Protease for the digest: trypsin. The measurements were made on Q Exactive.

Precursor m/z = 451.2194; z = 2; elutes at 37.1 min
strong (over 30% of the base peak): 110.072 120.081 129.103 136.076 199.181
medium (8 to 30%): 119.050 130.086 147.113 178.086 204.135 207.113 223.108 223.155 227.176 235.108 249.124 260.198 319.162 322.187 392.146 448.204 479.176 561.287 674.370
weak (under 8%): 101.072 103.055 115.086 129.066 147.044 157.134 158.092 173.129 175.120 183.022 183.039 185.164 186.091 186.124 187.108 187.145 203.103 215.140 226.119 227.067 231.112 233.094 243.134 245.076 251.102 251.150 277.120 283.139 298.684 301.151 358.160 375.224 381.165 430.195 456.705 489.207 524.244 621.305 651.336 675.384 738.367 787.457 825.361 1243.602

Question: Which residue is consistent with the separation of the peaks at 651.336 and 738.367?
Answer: The gap amounts to 87.031; the matching residue is serine (S) at residue mass 87.032.

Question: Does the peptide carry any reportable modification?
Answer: The answer is no.

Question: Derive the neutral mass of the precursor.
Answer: By the relation M = (m/z − 1.00728) × 2, M is 900.424 Da.

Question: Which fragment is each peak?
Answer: y1 +K 147.113, y2 +I 260.198, y3 +D 375.224, y5 +FE 651.336, y6 +S 738.367, b2 +YS 251.102, y1-H2O 129.103, y1-NH3 130.086, b2-H2O 233.094, a2 223.108, internal-EDI 358.160, internal-FED 392.146, internal-SFED 479.176, immonium F 120.081, immonium Y 136.076

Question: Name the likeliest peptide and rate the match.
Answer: YSFEDIK, 95%

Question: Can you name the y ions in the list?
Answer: y1, y2, y3, y5 and y6.

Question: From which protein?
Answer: Peptidase M16 domain-containing protein (TPE_0594, S5ZSN0, Treponema pedis), residues 102 to 108.

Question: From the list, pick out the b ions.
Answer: b2.